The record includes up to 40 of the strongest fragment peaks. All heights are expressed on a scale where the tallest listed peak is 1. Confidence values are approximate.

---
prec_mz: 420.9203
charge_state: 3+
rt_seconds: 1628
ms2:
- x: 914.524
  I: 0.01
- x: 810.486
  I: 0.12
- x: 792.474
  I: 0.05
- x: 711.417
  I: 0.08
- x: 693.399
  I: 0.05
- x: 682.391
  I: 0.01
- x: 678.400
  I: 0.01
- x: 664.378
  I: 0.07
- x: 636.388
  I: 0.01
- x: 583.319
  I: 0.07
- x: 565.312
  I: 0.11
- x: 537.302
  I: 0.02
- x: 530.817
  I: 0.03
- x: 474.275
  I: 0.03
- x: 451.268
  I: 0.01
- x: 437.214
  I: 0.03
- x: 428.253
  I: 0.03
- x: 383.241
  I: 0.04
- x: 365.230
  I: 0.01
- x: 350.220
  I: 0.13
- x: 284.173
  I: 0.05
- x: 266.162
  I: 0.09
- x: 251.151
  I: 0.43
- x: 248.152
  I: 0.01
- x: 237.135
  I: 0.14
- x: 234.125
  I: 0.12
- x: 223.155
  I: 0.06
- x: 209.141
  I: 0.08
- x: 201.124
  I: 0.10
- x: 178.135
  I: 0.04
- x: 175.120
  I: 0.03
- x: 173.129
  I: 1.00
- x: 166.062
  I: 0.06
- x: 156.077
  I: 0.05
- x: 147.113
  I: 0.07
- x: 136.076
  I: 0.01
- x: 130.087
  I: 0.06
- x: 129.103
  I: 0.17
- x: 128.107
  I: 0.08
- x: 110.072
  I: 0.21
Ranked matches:
* SILHVKAEVHK [firm, 99%]
PTMs: none
Molecular formula: C57H97N17O15
Monoisotopic mass: 1259.7350 Da
Error: +3.2 ppm
Bonds covered: 8 of 10
From protein: G-protein coupled receptor 161 (GPR161, Q8N6U8)
Neutral mass: 1259.739 Da
Order not fixed by the main ion series: S1-I2, A7-E8
Assigned peaks: 147.113 (y1 +K) | 284.173 (y2 +H) | 383.241 (y3 +V) | 583.319 (y5 +AE) | 711.417 (y6 +K) | 810.486 (y7 +V) | 474.275 (y8^2 +H) | 530.817 (y9^2 +L) | 201.124 (b2 +SI) | 451.268 (b4 +LH) | 129.103 (y1-18) | 130.087 (y1-17) | 266.162 (y2-18) | 365.230 (y3-18) | 565.312 (y5-18) | 792.474 (y7-18) | 173.129 (a2) | 209.141 (internal HV-28) | 223.155 (internal LH-28) | 237.135 (internal HV) | 251.151 (internal LH) | 350.220 (internal LHV) | 428.253 (internal VKAE) | 437.214 (internal AEVH) | 110.072 (H immonium)

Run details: The sample was sourced from Homo sapiens. Fragmented using HCD.